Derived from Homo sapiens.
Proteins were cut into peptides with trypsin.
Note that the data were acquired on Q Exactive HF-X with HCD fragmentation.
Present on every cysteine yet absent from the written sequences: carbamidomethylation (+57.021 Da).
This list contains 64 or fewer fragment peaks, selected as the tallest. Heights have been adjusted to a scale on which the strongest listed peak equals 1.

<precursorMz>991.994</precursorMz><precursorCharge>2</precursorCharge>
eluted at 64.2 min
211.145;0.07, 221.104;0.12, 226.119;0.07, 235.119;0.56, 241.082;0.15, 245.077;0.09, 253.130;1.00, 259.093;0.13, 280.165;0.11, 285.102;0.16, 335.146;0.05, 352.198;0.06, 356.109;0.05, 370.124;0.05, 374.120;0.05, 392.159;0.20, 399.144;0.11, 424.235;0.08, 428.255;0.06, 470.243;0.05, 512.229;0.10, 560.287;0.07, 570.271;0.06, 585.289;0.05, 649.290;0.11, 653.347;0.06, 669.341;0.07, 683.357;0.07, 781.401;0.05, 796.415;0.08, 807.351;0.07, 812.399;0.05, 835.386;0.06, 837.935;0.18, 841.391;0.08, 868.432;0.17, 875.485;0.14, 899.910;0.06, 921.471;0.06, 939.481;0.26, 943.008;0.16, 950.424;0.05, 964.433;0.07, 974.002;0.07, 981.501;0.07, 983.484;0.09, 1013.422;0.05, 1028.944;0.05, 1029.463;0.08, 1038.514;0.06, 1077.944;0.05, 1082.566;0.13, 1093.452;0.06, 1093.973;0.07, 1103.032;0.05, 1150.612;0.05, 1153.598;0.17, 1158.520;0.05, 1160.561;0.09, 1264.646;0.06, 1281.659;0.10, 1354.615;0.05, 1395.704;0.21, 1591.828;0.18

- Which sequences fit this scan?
  LPT[Phospho]PVNQATLSQTQGSEK[Label:2H(4)] 99%

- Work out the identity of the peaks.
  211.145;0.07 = b2, 221.104;0.12 = unassigned, 226.119;0.07 = unassigned, 235.119;0.56 = unassigned, 241.082;0.15 = unassigned, 245.077;0.09 = unassigned, 253.130;1.00 = unassigned, 259.093;0.13 = unassigned, 280.165;0.11 = unassigned, 285.102;0.16 = unassigned, 335.146;0.05 = unassigned, 352.198;0.06 = unassigned, 356.109;0.05 = unassigned, 370.124;0.05 = unassigned, 374.120;0.05 = unassigned, 392.159;0.20 = b3, 399.144;0.11 = unassigned, 424.235;0.08 = y4, 428.255;0.06 = unassigned, 470.243;0.05 = unassigned, 512.229;0.10 = unassigned, 560.287;0.07 = unassigned, 570.271;0.06 = b5-H2O, 585.289;0.05 = unassigned, 649.290;0.11 = unassigned, 653.347;0.06 = y6, 669.341;0.07 = unassigned, 683.357;0.07 = unassigned, 781.401;0.05 = y7, 796.415;0.08 = y15²⁺, 807.351;0.07 = unassigned, 812.399;0.05 = unassigned, 835.386;0.06 = unassigned, 837.935;0.18 = y16-H3PO4²⁺, 841.391;0.08 = unassigned, 868.432;0.17 = y8, 875.485;0.14 = unassigned, 899.910;0.06 = unassigned, 921.471;0.06 = unassigned, 939.481;0.26 = unassigned, 943.008;0.16 = p-H3PO4²⁺, 950.424;0.05 = unassigned, 964.433;0.07 = unassigned, 974.002;0.07 = unassigned, 981.501;0.07 = unassigned, 983.484;0.09 = p-NH3²⁺, 1013.422;0.05 = unassigned, 1028.944;0.05 = unassigned, 1029.463;0.08 = unassigned, 1038.514;0.06 = unassigned, 1077.944;0.05 = unassigned, 1082.566;0.13 = y10, 1093.452;0.06 = unassigned, 1093.973;0.07 = unassigned, 1103.032;0.05 = unassigned, 1150.612;0.05 = unassigned, 1153.598;0.17 = y11, 1158.520;0.05 = unassigned, 1160.561;0.09 = unassigned, 1264.646;0.06 = unassigned, 1281.659;0.10 = y12, 1354.615;0.05 = unassigned, 1395.704;0.21 = y13, 1591.828;0.18 = y15

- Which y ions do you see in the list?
  y4, y6, y7, y8, y10, y11, y12, y13 and y15.

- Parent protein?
  Transcriptional regulator Kaiso (ZBTB33, Q86T24), residues 249 to 266.

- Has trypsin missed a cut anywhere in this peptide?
  No, none.